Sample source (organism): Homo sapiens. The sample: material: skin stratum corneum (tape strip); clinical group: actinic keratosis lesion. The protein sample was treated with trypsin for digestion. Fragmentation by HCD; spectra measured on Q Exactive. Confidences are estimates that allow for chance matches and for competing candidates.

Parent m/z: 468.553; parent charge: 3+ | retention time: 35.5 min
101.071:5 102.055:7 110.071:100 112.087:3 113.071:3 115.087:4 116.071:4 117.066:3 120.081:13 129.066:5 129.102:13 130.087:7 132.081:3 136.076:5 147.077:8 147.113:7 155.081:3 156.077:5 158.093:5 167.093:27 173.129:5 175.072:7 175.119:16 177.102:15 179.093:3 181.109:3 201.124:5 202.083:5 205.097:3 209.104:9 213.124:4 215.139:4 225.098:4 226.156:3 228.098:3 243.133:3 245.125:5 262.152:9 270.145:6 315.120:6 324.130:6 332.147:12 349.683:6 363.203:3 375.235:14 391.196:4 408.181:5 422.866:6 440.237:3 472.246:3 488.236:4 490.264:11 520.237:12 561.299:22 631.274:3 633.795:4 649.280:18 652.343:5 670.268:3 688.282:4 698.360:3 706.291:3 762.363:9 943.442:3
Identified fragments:
ion	m/z
immonium E	102.055
immonium H	110.071
immonium R-NH3	112.087
int(SS-CO)	147.077
y1-NH3	158.093
int(IS-CO)	173.129
int(SS)	175.072
y1	175.119
int(HA-CO)	181.109
int(IS)	201.124
int(HA)	209.104
int(SH)	225.098
y2-NH3	245.125
y2	262.152
int(H(+57.02)E)	324.130
b2	332.147
y6^2	349.683
y3	375.235
y11^3	422.866
y4	490.264
y5	561.299
y11^2	633.795
b6-H2O	688.282
y6	698.360
b6	706.291
Assignment: HH(+57.02)EASSHADISR (0.70) or (+57.02)-HHEASSHADISR (0.10) or H(+57.02)HEASSHADISR (0.05)
Source protein: Filaggrin (FLG, P20930)
Organism: Homo sapiens